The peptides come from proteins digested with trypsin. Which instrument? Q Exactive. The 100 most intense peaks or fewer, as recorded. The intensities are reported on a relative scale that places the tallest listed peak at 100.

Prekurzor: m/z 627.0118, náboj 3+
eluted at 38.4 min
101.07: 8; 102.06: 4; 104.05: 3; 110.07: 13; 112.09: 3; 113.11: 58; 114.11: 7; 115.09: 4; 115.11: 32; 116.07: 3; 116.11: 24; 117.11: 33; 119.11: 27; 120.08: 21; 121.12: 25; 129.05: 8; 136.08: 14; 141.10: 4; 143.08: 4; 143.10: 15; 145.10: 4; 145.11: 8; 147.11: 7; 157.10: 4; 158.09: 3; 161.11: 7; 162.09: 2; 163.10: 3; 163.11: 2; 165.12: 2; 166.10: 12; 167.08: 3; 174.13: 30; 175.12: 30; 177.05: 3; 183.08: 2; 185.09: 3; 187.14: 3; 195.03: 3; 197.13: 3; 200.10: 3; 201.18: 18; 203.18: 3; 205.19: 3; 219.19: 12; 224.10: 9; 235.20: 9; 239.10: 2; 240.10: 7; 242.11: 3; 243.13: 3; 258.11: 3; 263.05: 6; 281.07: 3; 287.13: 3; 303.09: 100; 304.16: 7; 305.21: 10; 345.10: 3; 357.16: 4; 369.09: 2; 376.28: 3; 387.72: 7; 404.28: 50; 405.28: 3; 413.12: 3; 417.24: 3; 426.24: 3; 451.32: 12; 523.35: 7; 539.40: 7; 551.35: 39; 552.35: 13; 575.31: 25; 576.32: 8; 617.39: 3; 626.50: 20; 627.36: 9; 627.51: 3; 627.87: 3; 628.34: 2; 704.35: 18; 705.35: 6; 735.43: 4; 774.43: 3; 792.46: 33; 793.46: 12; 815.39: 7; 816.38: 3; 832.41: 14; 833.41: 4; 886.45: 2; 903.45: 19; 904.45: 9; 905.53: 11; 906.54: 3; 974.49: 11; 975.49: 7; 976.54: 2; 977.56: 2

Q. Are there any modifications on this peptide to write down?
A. Yes. On the peptide: an iTRAQ 8-plex tag on the N-terminus.

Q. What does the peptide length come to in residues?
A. Number of residues: 15.

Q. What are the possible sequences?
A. [+304.2054]-VFPSGLAAQEGTIER
Assignment confidence: 0.99

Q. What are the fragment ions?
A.
113.11  tag reporter
404.28  b1
551.35  b2
117.11  tag reporter
792.46  b5
115.11  tag reporter
175.12  y1
119.11  tag reporter
121.12  tag reporter
575.31  y5
116.11  tag reporter
903.45  y8
704.35  y6
832.41  y7
552.35  b2 isotope
793.46  b5 isotope
974.49  y9
905.53  b6
305.21  tag ion
904.45  y8 isotope
224.10  int PSG-H2O
101.07  imm(Q)
576.32  y5 isotope
975.49  y9 isotope
114.11  tag reporter
304.16  y2
815.39  y7-NH3
523.35  a2
705.35  y6 isotope
833.41  y7 isotope
735.43  b4
102.06  imm(E)
417.24  y3
158.09  y1-NH3
112.09  imm(R-NH3)
405.28  b1 isotope
376.28  a1
816.38  y7-NH3 isotope
906.54  b6 isotope
426.24  int PSGLA
242.11  int PSG
287.13  y2-NH3

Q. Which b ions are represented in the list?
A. b1, b2, b4, b5 and b6.

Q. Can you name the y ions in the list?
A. y1, y2, y3, y5, y6, y7, y8 and y9.

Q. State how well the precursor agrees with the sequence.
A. Compared with the calculated m/z (627.0124), the error amounts to -1.0 ppm.